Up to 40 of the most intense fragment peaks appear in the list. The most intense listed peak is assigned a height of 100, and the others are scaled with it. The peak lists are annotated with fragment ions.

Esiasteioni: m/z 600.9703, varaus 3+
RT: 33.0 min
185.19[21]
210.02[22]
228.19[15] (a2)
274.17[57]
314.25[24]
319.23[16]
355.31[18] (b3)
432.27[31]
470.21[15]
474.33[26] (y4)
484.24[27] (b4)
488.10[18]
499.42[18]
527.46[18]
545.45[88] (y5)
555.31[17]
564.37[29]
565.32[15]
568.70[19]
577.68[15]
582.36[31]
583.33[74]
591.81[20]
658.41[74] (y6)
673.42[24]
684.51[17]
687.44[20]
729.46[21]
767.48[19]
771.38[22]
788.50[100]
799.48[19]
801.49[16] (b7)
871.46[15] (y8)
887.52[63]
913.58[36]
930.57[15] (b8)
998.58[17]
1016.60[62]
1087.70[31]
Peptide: [Carbamidomethyl]-VVVESDDENVIAAVER (unlikely)
Neutral mass: 1799.889 Da

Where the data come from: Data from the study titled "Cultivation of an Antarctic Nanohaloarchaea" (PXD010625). Sample details: run type: fraction series; organism: Candidatus Nanohaloarchaeum antarcticus with Halorubrum lacusprofundi (enrichment co-culture); material: cells (whole cell protein extract); extract: SDS-PAGE gel slice, in-gel trypsin digest; fraction: gel slice 175-315 kDa. Protein digestion was performed with trypsin. The experiment used Orbitrap Fusion Lumos as its mass spectrometer. Expect fragment mass errors of up to 0.5 m/z.